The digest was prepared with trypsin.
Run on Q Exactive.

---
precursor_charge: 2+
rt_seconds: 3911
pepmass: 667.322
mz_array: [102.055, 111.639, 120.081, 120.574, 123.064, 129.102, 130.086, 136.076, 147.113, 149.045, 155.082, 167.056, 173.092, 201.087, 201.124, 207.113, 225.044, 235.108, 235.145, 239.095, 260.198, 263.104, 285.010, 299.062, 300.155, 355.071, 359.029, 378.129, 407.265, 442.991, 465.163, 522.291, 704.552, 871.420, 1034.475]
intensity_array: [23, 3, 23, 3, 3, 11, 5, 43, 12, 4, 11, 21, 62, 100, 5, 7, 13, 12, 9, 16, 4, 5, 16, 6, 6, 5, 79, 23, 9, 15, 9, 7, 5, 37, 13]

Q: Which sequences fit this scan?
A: {"AEVYSFDDFLK": "confident, 99%"}

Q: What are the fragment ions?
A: Imm-E (102.055) | Imm-F (120.081) | y1-H2O (129.102) | y1-NH3 (130.086) | Imm-Y (136.076) | y1 (147.113) | a2 (173.092) | b2 (201.087) | int(SF-CO) (207.113) | int(SF) (235.108) | y2 (260.198) | int(FD) (263.104) | b3 (300.155) | int(FDD) (378.129) | y3 (407.265) | int(SFDD) (465.163) | y4 (522.291) | y7 (871.420) | y8 (1034.475)

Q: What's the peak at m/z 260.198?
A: m/z 260.198 is due to y2, that is, the last 2 residues (LK), charge 1+.